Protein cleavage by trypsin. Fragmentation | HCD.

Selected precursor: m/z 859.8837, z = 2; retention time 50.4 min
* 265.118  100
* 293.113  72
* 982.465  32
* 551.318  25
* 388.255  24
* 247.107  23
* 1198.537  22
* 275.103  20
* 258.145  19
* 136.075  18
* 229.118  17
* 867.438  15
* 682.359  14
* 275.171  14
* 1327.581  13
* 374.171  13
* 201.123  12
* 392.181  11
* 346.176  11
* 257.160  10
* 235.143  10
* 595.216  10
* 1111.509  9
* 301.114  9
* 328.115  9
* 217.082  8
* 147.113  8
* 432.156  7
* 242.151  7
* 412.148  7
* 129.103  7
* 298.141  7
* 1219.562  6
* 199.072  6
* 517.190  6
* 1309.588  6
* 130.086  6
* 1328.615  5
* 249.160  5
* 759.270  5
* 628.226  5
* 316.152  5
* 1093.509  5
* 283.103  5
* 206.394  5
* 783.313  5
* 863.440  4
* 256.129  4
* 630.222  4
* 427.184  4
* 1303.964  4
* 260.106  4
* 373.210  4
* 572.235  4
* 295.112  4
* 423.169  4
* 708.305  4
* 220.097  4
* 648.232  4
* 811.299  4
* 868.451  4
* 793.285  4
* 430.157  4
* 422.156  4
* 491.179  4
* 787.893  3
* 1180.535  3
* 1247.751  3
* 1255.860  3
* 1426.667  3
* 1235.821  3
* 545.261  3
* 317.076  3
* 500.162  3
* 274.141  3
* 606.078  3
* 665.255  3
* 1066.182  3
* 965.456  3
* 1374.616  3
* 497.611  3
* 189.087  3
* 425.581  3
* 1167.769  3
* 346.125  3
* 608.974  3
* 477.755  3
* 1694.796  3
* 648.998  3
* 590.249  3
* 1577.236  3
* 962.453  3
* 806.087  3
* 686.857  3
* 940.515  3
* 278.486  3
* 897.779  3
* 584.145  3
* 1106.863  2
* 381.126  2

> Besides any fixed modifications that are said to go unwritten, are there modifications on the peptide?
Yes. Mods: deamidation on N7.

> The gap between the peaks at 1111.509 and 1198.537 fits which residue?
Gap 87.028: serine (S), residue mass 87.032.

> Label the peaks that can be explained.
  147.113 y1
  275.171 y2
  388.255 y3
  551.318 y4
  682.359 y5
  867.438 y7
  982.465 y8
  1111.509 y9
  1198.537 y10
  1327.581 y11
  293.113 b2
  392.181 b3
  129.103 y1-H2O
  130.086 y1-NH3
  257.160 y2-H2O
  258.145 y2-NH3
  1180.535 y10-H2O
  275.103 b2-H2O
  374.171 b3-H2O
  590.249 b5-H2O
  265.118 a2
  189.087 internal-ES-CO
  199.072 internal-ES-H2O
  201.123 internal-VE-CO
  217.082 internal-ES
  229.118 internal-VE
  242.151 internal-IQ
  260.106 internal-QM
  295.112 internal-MY
  298.141 internal-VES-H2O
  301.114 internal-N[+0.9840]GQ
  316.152 internal-VES
  328.115 internal-ESE-H2O
  346.125 internal-ESE
  423.169 internal-QMY
  430.157 internal-EN[+0.9840]GQ
  432.156 internal-N[+0.9840]GQM
  136.075 imm. Y

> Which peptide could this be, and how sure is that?
EYVESEN[+0.9840]GQMYIQK - 99%